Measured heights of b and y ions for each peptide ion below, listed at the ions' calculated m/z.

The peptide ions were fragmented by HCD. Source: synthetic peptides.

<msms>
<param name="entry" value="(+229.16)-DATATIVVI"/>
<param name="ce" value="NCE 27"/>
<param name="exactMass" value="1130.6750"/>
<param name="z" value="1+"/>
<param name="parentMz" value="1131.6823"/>
<mzs>345.197 416.234 517.282 588.319 689.367 802.451 901.519 1000.588</mzs>
<intensities>5 5 10 19 39 70 100 78</intensities>
<label>"b1" "b2" "b3" "b4" "b5" "b6" "b7" "b8"</label>
</msms>

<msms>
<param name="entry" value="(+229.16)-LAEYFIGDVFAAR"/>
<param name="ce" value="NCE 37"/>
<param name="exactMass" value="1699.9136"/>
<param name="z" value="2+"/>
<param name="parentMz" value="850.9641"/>
<mzs>175.119 246.156 317.193 343.254 414.291 464.262 543.334 563.330 706.397 735.378 848.462 853.466 966.550 995.531 1023.571 1138.598 1158.594 1237.667 1287.637 1358.674 1384.735 1455.772 1526.809</mzs>
<intensities>52 7 7 59 37 9 52 100 34 13 9 37 10 11 3 31 15 6 10 19 2 2 4</intensities>
<label>"y1" "y2" "y3" "b1" "b2" "y4" "b3" "y5" "b4" "y7" "y8" "b5" "b6" "y9" "b7" "b8" "y10" "b9" "y11" "y12" "b10" "b11" "b12"</label>
</msms>

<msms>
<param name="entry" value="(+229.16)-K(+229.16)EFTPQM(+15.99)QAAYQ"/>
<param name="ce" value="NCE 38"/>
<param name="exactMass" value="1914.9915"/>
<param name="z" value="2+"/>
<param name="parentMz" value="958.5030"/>
<mzs>147.076 310.140 381.177 452.214 580.273 587.428 595.353 668.870 716.471 732.900 768.418 803.937 863.539 952.419 964.587 1189.698 1336.734 1464.792</mzs>
<intensities>41 34 2 2 2 21 100 47 25 62 41 12 26 1 55 17 2 1</intensities>
<label>"y1" "y2" "y3" "y4" "y5" "b1" "b6^2" "b7^2" "b2" "b8^2" "b9^2" "b10^2" "b3" "y8" "b4" "b6" "b7" "b8"</label>
</msms>

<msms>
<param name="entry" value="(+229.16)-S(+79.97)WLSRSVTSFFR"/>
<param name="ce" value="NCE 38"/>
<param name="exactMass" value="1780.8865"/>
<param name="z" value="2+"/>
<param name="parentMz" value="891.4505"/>
<mzs>175.119 322.187 397.169 469.256 543.788 556.288 600.330 657.336 693.370 756.404 843.436</mzs>
<intensities>100 12 6 8 3 13 3 11 34 44 66</intensities>
<label>"y1" "y2" "b1" "y3" "y9^2" "y4" "y10^2" "y5" "y11^2" "y6" "y7"</label>
</msms>

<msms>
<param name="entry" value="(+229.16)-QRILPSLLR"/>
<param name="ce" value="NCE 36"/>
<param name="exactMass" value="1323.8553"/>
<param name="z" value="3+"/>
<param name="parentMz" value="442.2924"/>
<mzs>175.119 257.669 288.203 293.190 314.211 358.229 370.753 401.287 419.279 462.795 484.324 488.319 514.330 519.337 575.879 585.372 627.414 698.456 740.498 811.540 924.583 1037.667</mzs>
<intensities>65 34 4 13 11 8 9 6 3 38 2 20 2 25 12 100 2 15 3 10 9 4</intensities>
<label>"y1" "b2^2" "y2" "y5^2" "b3^2" "b1" "b4^2" "y3" "b5^2" "b6^2" "y8^2" "y4" "b2" "b7^2" "b8^2" "y5" "b3" "y6" "b4" "y7" "b6" "b7"</label>
</msms>

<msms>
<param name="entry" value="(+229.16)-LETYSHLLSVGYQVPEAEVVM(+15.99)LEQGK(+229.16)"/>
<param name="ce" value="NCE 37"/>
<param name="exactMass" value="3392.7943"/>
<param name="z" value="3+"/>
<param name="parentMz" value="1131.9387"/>
<mzs>343.254 376.276 433.297 480.753 537.295 561.356 593.837 637.353 690.398 715.398 736.408 796.930 803.482 823.440 860.959 910.493 950.518 960.499 1049.586 1073.583 1123.581 1186.667 1574.830</mzs>
<intensities>9 38 23 100 98 29 55 39 24 57 17 13 23 48 29 9 17 31 7 25 8 15 6</intensities>
<label>"b1" "y1" "y2" "b6^2" "b7^2" "y3" "b8^2" "b9^2" "y4" "b11^2" "b4" "b12^2" "y5" "b5" "b13^2" "b14^2" "y6" "b6" "y7" "b7" "b18^2" "b8" "y12"</label>
</msms>